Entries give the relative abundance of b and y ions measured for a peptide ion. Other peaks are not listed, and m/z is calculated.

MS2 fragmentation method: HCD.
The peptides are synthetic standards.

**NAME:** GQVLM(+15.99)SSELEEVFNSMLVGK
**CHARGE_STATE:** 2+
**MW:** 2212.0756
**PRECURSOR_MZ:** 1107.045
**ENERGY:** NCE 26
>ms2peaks
picco 147.113: 13.4 = y1
picco 186.087: 38.0 = b2
picco 204.134: 98.2 = y2
picco 285.156: 66.1 = b3
picco 303.203: 44.9 = y3
picco 398.240: 32.3 = b4
picco 416.287: 34.7 = y4
picco 545.275: 51.9 = b5
picco 547.327: 17.6 = y5
picco 632.307: 19.8 = b6
picco 634.359: 23.3 = y6
picco 719.339: 14.5 = b7
picco 748.402: 55.4 = y7
picco 848.382: 22.9 = b8
picco 895.471: 100.0 = y8
picco 908.429: 5.4 = y16^2
picco 961.466: 28.6 = b9
picco 964.971: 31.0 = y17^2
picco 994.539: 41.5 = y9
picco 1014.505: 14.2 = y18^2
picco 1090.509: 19.8 = b10
picco 1123.582: 51.3 = y10
picco 1219.551: 18.4 = b11
picco 1252.624: 65.5 = y11
picco 1318.620: 24.6 = b12
picco 1365.708: 40.9 = y12
picco 1494.751: 27.3 = y13
picco 1581.783: 18.6 = y14
picco 1668.815: 34.5 = y15
picco 1815.850: 7.5 = y16

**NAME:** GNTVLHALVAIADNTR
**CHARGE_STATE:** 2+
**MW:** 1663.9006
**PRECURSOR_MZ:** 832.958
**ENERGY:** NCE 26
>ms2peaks
picco 172.072: 2.6 = b2
picco 175.119: 2.9 = y1
picco 273.119: 19.9 = b3
picco 372.188: 27.7 = b4
picco 390.210: 25.7 = y3
picco 485.272: 9.8 = b5
picco 505.237: 8.7 = y4
picco 576.274: 23.0 = y5
picco 590.825: 62.7 = y11^2
picco 622.331: 40.6 = b6
picco 647.367: 29.2 = y12^2
picco 689.358: 23.4 = y6
picco 693.368: 46.6 = b7
picco 696.902: 7.6 = y13^2
picco 747.425: 14.0 = y14^2
picco 760.395: 56.6 = y7
picco 804.447: 2.3 = y15^2
picco 806.452: 36.7 = b8
picco 859.463: 53.9 = y8
picco 905.520: 28.5 = b9
picco 972.547: 72.1 = y9
picco 976.557: 18.5 = b10
picco 1043.584: 93.6 = y10
picco 1089.641: 14.1 = b11
picco 1160.679: 4.9 = b12
picco 1180.643: 100.0 = y11
picco 1275.706: 10.9 = b13
picco 1293.727: 36.1 = y12
picco 1392.796: 4.6 = y13

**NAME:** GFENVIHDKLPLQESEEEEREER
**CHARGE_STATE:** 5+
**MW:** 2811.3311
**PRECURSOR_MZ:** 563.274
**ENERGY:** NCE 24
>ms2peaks
picco 175.119: 4.1 = y1
picco 205.097: 100.0 = b2
picco 295.156: 3.3 = y4^2
picco 304.162: 13.0 = y2
picco 326.149: 0.8 = y7^3
picco 334.140: 3.7 = b3
picco 359.678: 27.1 = y5^2
picco 398.174: 2.8 = y9^3
picco 417.556: 0.9 = b11^3
picco 424.199: 7.0 = y6^2
picco 448.183: 1.4 = b4
picco 483.874: 2.7 = y11^3
picco 488.720: 13.6 = y7^2
picco 497.937: 3.3 = b13^3
picco 540.951: 1.7 = b14^3
picco 547.251: 3.5 = b5
picco 553.241: 12.9 = y8^2
picco 553.920: 41.7 = y13^3
picco 591.615: 8.1 = y14^3
picco 596.757: 47.1 = y9^2
picco 625.830: 2.8 = b11^2
picco 634.313: 3.8 = y15^3
picco 660.335: 1.5 = b6
picco 661.279: 65.7 = y10^2
picco 672.655: 13.6 = y16^3
picco 682.372: 6.0 = b12^2
picco 718.342: 63.4 = y17^3
picco 718.348: 63.4 = y5
picco 725.308: 34.5 = y11^2
picco 746.401: 2.4 = b13^2
picco 756.036: 27.6 = y18^3
picco 781.850: 8.2 = y12^2
picco 789.059: 6.0 = y19^3
picco 810.923: 1.9 = b14^2
picco 827.073: 2.2 = y20^3
picco 830.376: 29.3 = y13^2
picco 854.439: 0.8 = b15^2
picco 886.919: 2.9 = y14^2
picco 950.966: 1.9 = y15^2
picco 1008.479: 2.0 = y16^2

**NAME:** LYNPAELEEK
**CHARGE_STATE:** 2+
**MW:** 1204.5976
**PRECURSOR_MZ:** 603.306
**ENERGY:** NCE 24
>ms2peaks
picco 147.113: 16.9 = y1
picco 276.155: 4.4 = y2
picco 277.155: 86.8 = b2
picco 391.198: 54.5 = b3
picco 405.198: 4.2 = y3
picco 408.211: 12.0 = y7^2
picco 465.232: 58.6 = y8^2
picco 488.250: 4.5 = b4
picco 518.282: 8.1 = y4
picco 546.764: 9.0 = y9^2
picco 559.287: 7.8 = b5
picco 647.325: 10.1 = y5
picco 688.330: 4.3 = b6
picco 718.362: 9.8 = y6
picco 815.415: 100.0 = y7
picco 929.457: 69.1 = y8
picco 930.457: 28.5 = b8
picco 1092.521: 8.0 = y9

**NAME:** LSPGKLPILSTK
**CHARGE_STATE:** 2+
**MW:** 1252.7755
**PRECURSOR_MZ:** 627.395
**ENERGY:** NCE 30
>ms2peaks
picco 147.113: 2.6 = y1
picco 201.123: 4.6 = b2
picco 248.160: 2.8 = y2
picco 335.193: 4.2 = y3
picco 403.760: 0.2 = b8^2
picco 448.277: 2.5 = y4
picco 450.300: 2.4 = y8^2
picco 478.811: 2.6 = y9^2
picco 483.293: 1.5 = b5
picco 527.337: 100.0 = y10^2
picco 561.361: 0.8 = y5
picco 570.853: 16.7 = y11^2
picco 596.377: 1.7 = b6
picco 658.413: 21.5 = y6
picco 771.497: 10.3 = y7
picco 806.513: 1.7 = b8
picco 899.592: 2.7 = y8
picco 919.598: 0.4 = b9
picco 956.614: 6.9 = y9
picco 1053.667: 10.5 = y10

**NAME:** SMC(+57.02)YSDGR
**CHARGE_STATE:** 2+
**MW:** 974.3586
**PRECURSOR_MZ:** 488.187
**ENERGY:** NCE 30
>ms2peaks
picco 175.119: 35.7 = y1
picco 219.080: 15.6 = b2
picco 232.140: 34.9 = y2
picco 299.135: 57.6 = y5^2
picco 347.167: 4.3 = y3
picco 379.110: 12.2 = b3
picco 379.150: 22.1 = y6^2
picco 434.199: 44.0 = y4
picco 597.263: 56.1 = y5
picco 757.293: 100.0 = y6

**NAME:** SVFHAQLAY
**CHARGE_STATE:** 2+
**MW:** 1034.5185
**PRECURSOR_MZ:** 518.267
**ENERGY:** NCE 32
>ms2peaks
picco 182.081: 100.0 = y1
picco 187.108: 7.6 = b2
picco 253.118: 12.7 = y2
picco 335.669: 3.6 = b6^2
picco 427.730: 7.5 = b8^2
picco 471.235: 8.0 = b4
picco 542.272: 13.2 = b5
picco 670.331: 41.5 = b6
picco 783.415: 23.1 = b7

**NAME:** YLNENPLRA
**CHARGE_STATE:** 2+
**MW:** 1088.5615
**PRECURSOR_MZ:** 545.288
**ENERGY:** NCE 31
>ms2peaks
picco 246.156: 3.2 = y2
picco 277.155: 14.5 = b2
picco 391.198: 4.2 = b3
picco 456.293: 29.3 = y4
picco 570.336: 23.6 = y5
picco 699.378: 24.5 = y6
picco 813.421: 100.0 = y7
picco 926.505: 15.7 = y8

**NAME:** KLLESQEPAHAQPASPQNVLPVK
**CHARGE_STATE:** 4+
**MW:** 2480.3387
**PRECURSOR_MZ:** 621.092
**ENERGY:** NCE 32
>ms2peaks
picco 147.113: 15.7 = y1
picco 242.186: 3.3 = b2
picco 246.181: 4.4 = y2
picco 343.234: 46.7 = y3
picco 355.270: 3.7 = b3
picco 444.902: 1.9 = b12^3
picco 447.774: 45.0 = y8^2
picco 456.318: 22.7 = y4
picco 477.253: 2.5 = b13^3
picco 484.313: 2.8 = b4
picco 491.290: 2.6 = y9^2
picco 529.942: 2.8 = b15^3
picco 555.386: 8.1 = y5
picco 562.293: 3.6 = b16^3
picco 567.301: 8.2 = b10^2
picco 571.345: 1.4 = b5
picco 602.820: 15.4 = b11^2
picco 604.979: 1.0 = b17^3
picco 666.849: 100.0 = b12^2
picco 669.429: 32.8 = y6
picco 676.017: 1.6 = b19^3
picco 699.404: 4.4 = b6
picco 715.375: 4.2 = b13^2
picco 750.894: 21.4 = b14^2
picco 794.410: 27.0 = b15^2
picco 797.488: 8.3 = y7
picco 827.457: 1.2 = y16^2
picco 828.446: 8.3 = b7
picco 894.541: 19.3 = y8
picco 906.966: 3.5 = b17^2
picco 963.987: 4.9 = b18^2
picco 981.573: 7.3 = y9
picco 996.536: 5.4 = b9
picco 1133.595: 2.6 = b10
picco 1332.691: 4.7 = b12

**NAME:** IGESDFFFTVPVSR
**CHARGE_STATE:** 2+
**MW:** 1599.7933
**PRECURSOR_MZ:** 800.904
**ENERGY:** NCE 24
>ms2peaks
picco 171.113: 5.9 = b2
picco 175.119: 2.2 = y1
picco 262.151: 4.4 = y2
picco 300.155: 7.4 = b3
picco 361.219: 1.4 = y3
picco 387.187: 4.2 = b4
picco 458.272: 100.0 = y4
picco 476.766: 0.1 = y8^2
picco 502.214: 12.4 = b5
picco 550.300: 0.3 = y9^2
picco 557.341: 16.8 = y5
picco 649.283: 9.4 = b6
picco 651.330: 0.2 = y11^2
picco 658.388: 33.1 = y6
picco 715.851: 1.2 = y12^2
picco 744.362: 2.0 = y13^2
picco 796.351: 9.3 = b7
picco 805.457: 47.3 = y7
picco 943.420: 4.4 = b8
picco 952.525: 34.7 = y8
picco 1044.467: 2.0 = b9
picco 1099.594: 14.2 = y9
picco 1143.536: 5.3 = b10
picco 1214.620: 7.3 = y10
picco 1301.652: 9.1 = y11
picco 1339.657: 0.4 = b12
picco 1426.689: 0.1 = b13
picco 1430.695: 1.1 = y12
picco 1487.717: 2.7 = y13

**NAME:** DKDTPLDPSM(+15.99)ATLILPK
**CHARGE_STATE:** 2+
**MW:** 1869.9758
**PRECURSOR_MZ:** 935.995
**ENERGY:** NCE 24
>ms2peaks
picco 147.113: 4.0 = y1
picco 244.129: 6.2 = b2
picco 244.166: 73.7 = y2
picco 357.250: 32.3 = y3
picco 359.156: 12.6 = b3
picco 460.204: 46.3 = b4
picco 557.257: 2.1 = b5
picco 583.418: 2.3 = y5
picco 644.790: 5.4 = b12^2
picco 670.341: 9.5 = b6
picco 701.332: 9.9 = b13^2
picco 706.397: 21.1 = y13^2
picco 755.503: 2.3 = y7
picco 756.921: 9.8 = y14^2
picco 757.874: 17.0 = b14^2
picco 785.368: 100.0 = b7
picco 814.416: 13.9 = b15^2
picco 814.434: 13.9 = y15^2
picco 878.482: 15.3 = y16^2
picco 902.538: 2.5 = y8
picco 1086.623: 100.0 = y10
picco 1201.650: 15.6 = y11
picco 1314.734: 4.3 = y12
picco 1401.657: 8.6 = b13
picco 1411.786: 61.5 = y13
picco 1514.741: 19.2 = b14
picco 1627.825: 46.5 = b15

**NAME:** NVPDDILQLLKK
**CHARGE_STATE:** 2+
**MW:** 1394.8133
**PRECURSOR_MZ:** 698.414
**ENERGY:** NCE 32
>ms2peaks
picco 147.113: 4.4 = y1
picco 214.119: 16.4 = b2
picco 275.208: 6.0 = y2
picco 311.171: 0.8 = b3
picco 388.292: 3.1 = y3
picco 428.305: 0.3 = y7^2
picco 485.818: 2.5 = y8^2
picco 501.376: 4.8 = y4
picco 543.332: 2.4 = y9^2
picco 591.858: 100.0 = y10^2
picco 629.434: 6.2 = y5
picco 641.392: 1.9 = y11^2
picco 742.519: 10.7 = y6
picco 855.603: 4.8 = y7
picco 970.630: 8.3 = y8
picco 1008.536: 0.2 = b9
picco 1085.656: 8.6 = y9
picco 1182.709: 55.6 = y10

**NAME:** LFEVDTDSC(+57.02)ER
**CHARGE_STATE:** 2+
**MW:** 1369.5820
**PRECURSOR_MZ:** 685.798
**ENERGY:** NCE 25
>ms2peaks
picco 175.119: 3.4 = y1
picco 261.160: 70.7 = b2
picco 304.162: 1.9 = y2
picco 384.153: 1.0 = y6^2
picco 390.202: 55.3 = b3
picco 441.667: 1.7 = y7^2
picco 464.192: 4.1 = y3
picco 489.271: 10.1 = b4
picco 491.201: 3.6 = y8^2
picco 551.224: 19.3 = y4
picco 555.722: 5.2 = y9^2
picco 604.298: 5.9 = b5
picco 629.256: 12.7 = y10^2
picco 666.251: 20.6 = y5
picco 705.345: 1.7 = b6
picco 767.299: 35.3 = y6
picco 820.372: 1.7 = b7
picco 882.326: 100.0 = y7
picco 981.394: 76.6 = y8
picco 1110.437: 96.9 = y9
picco 1196.478: 0.3 = b10
picco 1257.505: 9.2 = y10